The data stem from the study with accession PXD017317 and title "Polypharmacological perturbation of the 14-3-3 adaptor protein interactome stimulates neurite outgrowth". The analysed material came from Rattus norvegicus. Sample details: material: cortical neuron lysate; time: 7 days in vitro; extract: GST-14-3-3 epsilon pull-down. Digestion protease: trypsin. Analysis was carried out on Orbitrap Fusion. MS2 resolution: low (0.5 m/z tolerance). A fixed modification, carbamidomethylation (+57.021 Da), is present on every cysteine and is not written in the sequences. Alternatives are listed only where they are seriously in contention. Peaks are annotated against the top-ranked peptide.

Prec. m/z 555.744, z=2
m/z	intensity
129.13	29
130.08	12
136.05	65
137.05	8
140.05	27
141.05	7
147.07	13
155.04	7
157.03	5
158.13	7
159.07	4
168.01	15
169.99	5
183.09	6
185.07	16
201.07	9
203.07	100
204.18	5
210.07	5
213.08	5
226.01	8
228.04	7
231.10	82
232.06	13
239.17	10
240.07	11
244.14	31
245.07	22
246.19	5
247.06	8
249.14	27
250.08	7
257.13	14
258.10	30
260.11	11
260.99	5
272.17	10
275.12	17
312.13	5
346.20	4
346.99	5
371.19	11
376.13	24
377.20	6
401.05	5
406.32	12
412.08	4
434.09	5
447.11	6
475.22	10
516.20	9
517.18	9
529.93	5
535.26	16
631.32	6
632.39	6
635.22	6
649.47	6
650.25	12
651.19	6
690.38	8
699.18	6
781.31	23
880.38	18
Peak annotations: 147.07 (y1) | 275.12 (y2) | 406.32 (y3) | 535.26 (y4) | 650.25 (y5) | 781.31 (y6) | 880.38 (y7) | 231.10 (b2) | 129.13 (y1-H2O) | 257.13 (y2-H2O) | 258.10 (y2-NH3) | 213.08 (b2-H2O) | 312.13 (b3-H2O) | 203.07 (a2) | 651.19 (y5 13C)
Possible peptides: {"TEVMDEMQK": "99%"}
PTMs: none | Chemical formula: C44H75N11O18S2 | Explained intensity: 43% | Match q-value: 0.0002